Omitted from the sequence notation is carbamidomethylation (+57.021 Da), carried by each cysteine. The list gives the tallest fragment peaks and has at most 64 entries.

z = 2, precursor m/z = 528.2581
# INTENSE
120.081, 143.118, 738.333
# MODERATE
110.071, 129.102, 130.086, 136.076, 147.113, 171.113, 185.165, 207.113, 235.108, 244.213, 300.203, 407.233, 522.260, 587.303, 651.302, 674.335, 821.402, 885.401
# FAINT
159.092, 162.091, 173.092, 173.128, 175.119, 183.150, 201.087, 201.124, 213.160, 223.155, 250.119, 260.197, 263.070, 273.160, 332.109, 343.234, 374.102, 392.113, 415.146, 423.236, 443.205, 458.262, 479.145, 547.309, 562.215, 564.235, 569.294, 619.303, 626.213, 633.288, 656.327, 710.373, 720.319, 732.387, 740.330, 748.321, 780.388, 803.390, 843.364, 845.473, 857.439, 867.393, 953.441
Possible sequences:
1) GIFSEDM(+15.99)IK - 99%
Chemical formula: C46H74N10O16S
Monoisotopic mass: 1054.5005 Da
Precursor error: +1.1 ppm
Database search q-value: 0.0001
Protein match: TNase-like domain-containing protein (EHI_005150, C4M0A8)
Protein's organism: Entamoeba histolytica
Identified fragments: 147.113 [y1], 260.197 [y2], 407.233 [y3], 522.260 [y4], 651.302 [y5], 738.333 [y6], 885.401 [y7], 443.205 [y7++], 171.113 [b2], 129.102 [y1-H2O], 130.086 [y1-NH3], 343.234 [y3-CH4SO], 458.262 [y4-CH4SO], 587.303 [y5-CH4SO], 633.288 [y5-H2O], 674.335 [y6-CH4SO], 720.319 [y6-H2O], 821.402 [y7-CH4SO], 867.393 [y7-H2O], 143.118 [a2], 207.113 [internal-FS-CO], 235.108 [internal-FS], 263.070 [internal-DM(+15.99)], 332.109 [internal-SED], 374.102 [internal-EDM(+15.99)-H2O], 392.113 [internal-EDM(+15.99)], 479.145 [internal-SEDM(+15.99)], 120.081 [imm. F]

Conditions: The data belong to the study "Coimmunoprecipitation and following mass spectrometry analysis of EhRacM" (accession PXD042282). Origin (species): Entamoeba histolytica HM-1:IMSS. Recorded for this sample: strain: HM-1:IMSS; material: trophozoites; genotype: HA-EhRacM overexpression; treatment: DSP crosslinking; medium: BIS medium; extract: anti-HA co-immunoprecipitation eluate. The digest was prepared with trypsin. Note that the instrument was Orbitrap Fusion Lumos.